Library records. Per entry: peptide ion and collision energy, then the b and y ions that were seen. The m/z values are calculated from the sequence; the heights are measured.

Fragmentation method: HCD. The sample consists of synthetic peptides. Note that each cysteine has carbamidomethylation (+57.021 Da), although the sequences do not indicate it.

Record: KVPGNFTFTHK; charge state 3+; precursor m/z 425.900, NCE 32
147.113 = 264 [y1]
228.171 = 235 [b2]
266.648 = 88 [y4++]
284.172 = 940 [y2]
317.171 = 88 [y5++]
382.245 = 118 [b4]
385.219 = 705 [y3]
390.706 = 29 [y6++]
476.238 = 59 [y8++]
496.288 = 294 [b5]
524.764 = 617 [y9++]
532.288 = 999 [y4]
633.336 = 823 [y5]
643.356 = 118 [b6]
780.404 = 176 [y6]
894.447 = 118 [y7]
951.468 = 323 [y8]

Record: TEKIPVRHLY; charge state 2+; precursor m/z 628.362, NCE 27
182.081 = 100 [y1]
231.098 = 60 [b2]
295.165 = 20 [y2]
359.193 = 130 [b3]
392.727 = 30 [y6++]
432.224 = 20 [y3]
472.277 = 320 [b4]
481.283 = 30 [b8++]
513.316 = 110 [y8++]
588.325 = 20 [y4]
784.446 = 999 [y6]
897.531 = 170 [y7]
961.558 = 30 [b8]
1025.625 = 70 [y8]

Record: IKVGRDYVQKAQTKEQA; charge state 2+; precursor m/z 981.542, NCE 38
218.114 = 190 [y2]
242.186 = 290 [b2]
341.255 = 150 [b3]
347.156 = 90 [y3]
475.251 = 490 [y4]
530.301 = 180 [b9++]
554.377 = 230 [b5]
576.299 = 330 [y5]
594.348 = 120 [b10++]
629.867 = 569 [b11++]
669.404 = 589 [b6]
693.896 = 310 [b12++]
704.357 = 150 [y6]
744.420 = 180 [b13++]
775.394 = 130 [y7]
808.468 = 250 [b14++]
832.468 = 320 [b7]
872.989 = 380 [b15++]
931.536 = 709 [b8]
937.018 = 240 [b16++]
1059.595 = 949 [b9]
1130.616 = 80 [y10]
1187.690 = 999 [b10]
1258.727 = 500 [b11]
1293.680 = 90 [y11]
1386.785 = 440 [b12]
1487.833 = 100 [b13]

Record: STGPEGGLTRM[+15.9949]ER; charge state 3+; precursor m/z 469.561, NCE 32
175.119 = 78 [y1]
189.087 = 144 [b2]
439.729 = 44 [y7++]
468.240 = 377 [y8++]
532.761 = 333 [y9++]
581.288 = 355 [y10++]
609.798 = 999 [y11++]
660.322 = 44 [y12++]

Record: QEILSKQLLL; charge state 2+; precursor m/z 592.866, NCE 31
132.102 = 529 [y1]
245.186 = 679 [y2]
258.108 = 999 [b2]
371.193 = 420 [b3]
484.277 = 90 [b4]
614.424 = 180 [y5]
699.404 = 200 [b6]
701.456 = 639 [y6]
814.540 = 500 [y7]
827.462 = 100 [b7]
927.624 = 320 [y8]
940.546 = 230 [b8]

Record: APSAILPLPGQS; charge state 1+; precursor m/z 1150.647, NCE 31
234.108 = 30 [y2]
256.129 = 100 [b3]
291.130 = 30 [y3]
327.166 = 120 [b4]
388.183 = 999 [y4]
440.250 = 340 [b5]
501.267 = 40 [y5]
553.334 = 260 [b6]
598.320 = 410 [y6]
650.387 = 180 [b7]
711.404 = 150 [y7]
763.471 = 210 [b8]
1045.604 = 20 [b11]

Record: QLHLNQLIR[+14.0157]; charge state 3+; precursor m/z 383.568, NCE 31
189.135 = 480 [y1]
242.150 = 10 [b2]
302.219 = 999 [y2]
303.672 = 30 [b5++]
379.209 = 100 [b3]
415.303 = 330 [y3]
454.277 = 70 [y7++]
492.293 = 30 [b4]
543.361 = 130 [y4]
606.336 = 140 [b5]
657.404 = 200 [y5]
734.394 = 30 [b6]
770.488 = 150 [y6]

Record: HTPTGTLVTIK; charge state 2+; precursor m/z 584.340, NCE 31
147.113 = 120 [y1]
239.114 = 999 [b2]
260.197 = 60 [y2]
361.245 = 100 [y3]
404.222 = 10 [b8++]
454.745 = 20 [b9++]
460.313 = 50 [y4]
465.287 = 50 [y9++]
515.811 = 30 [y10++]
573.397 = 20 [y5]
595.283 = 10 [b6]
708.367 = 30 [b7]
731.466 = 40 [y7]
807.436 = 30 [b8]
832.514 = 40 [y8]
908.484 = 30 [b9]
929.567 = 839 [y9]
1021.568 = 10 [b10]
1030.614 = 80 [y10]

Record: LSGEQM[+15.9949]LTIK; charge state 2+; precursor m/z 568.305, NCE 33
147.113 = 450 [y1]
201.123 = 709 [b2]
258.145 = 50 [b3]
260.197 = 280 [y2]
361.245 = 450 [y3]
375.215 = 110 [y6++]
387.187 = 60 [b4]
439.736 = 50 [y7++]
468.247 = 90 [y8++]
474.329 = 300 [y4]
511.763 = 240 [y9++]
515.246 = 30 [b5]
621.364 = 370 [y5]
662.281 = 70 [b6]
749.423 = 579 [y6]
775.365 = 10 [b7]
876.413 = 40 [b8]
878.465 = 170 [y7]
935.487 = 999 [y8]
1022.519 = 979 [y9]

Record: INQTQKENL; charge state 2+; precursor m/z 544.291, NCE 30
132.102 = 190 [y1]
228.134 = 999 [b2]
246.145 = 310 [y2]
356.193 = 310 [b3]
421.722 = 470 [b7++]
430.727 = 120 [y7++]
457.241 = 120 [b4]
478.743 = 450 [b8++]
487.749 = 230 [y8++]
503.282 = 500 [y4]
585.299 = 140 [b5]
631.341 = 290 [y5]
732.389 = 939 [y6]
842.437 = 490 [b7]
860.447 = 579 [y7]
956.480 = 210 [b8]
974.490 = 579 [y8]

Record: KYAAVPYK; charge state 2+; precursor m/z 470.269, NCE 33
147.113 = 210 [y1]
292.166 = 60 [b2]
310.176 = 130 [y2]
363.203 = 20 [b3]
407.229 = 999 [y3]
434.240 = 30 [b4]
506.297 = 80 [y4]
533.308 = 200 [b5]
577.334 = 70 [y5]
630.361 = 30 [b6]
648.372 = 310 [y6]
793.424 = 30 [b7]
811.435 = 250 [y7]